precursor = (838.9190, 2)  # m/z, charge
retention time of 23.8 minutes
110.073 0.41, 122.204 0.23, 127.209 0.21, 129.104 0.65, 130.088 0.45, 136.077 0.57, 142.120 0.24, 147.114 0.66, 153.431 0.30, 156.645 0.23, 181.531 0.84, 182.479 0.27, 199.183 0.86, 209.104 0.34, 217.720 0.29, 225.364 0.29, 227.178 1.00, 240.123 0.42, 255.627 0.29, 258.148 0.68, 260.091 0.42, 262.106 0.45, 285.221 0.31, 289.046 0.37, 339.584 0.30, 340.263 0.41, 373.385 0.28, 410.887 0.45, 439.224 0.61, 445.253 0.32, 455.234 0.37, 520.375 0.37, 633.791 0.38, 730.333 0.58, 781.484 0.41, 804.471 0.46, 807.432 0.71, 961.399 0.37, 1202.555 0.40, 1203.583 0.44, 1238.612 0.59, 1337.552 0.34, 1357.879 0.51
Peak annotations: 227.178: b2; 199.183: a2; 258.148: y2-18; 147.114: y1; 129.104: y1-18; 439.224: y3; 1238.612: b11; 136.077: immonium Y; 804.471: b7; 130.088: y1-17; 340.263: b3; 110.073: immonium H; 1202.555: y10-64; 633.791: y10(2+)
Leading candidate: LLLAHQQM(ox)TADYEK, 90%
Modified residues: oxidation on M8
Share of listed intensity explained: 43%
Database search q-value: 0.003
Source protein: Kinesin heavy chain (Khc, P17210)
Location: 761-774
Organism: Drosophila melanogaster

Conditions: The biological source of the sample is Drosophila melanogaster. Recorded for this sample: strain: Schneider 2 (S2) cells; material: cultured cells; medium: Sf-900II serum-free medium. Peptides were generated by digestion with trypsin.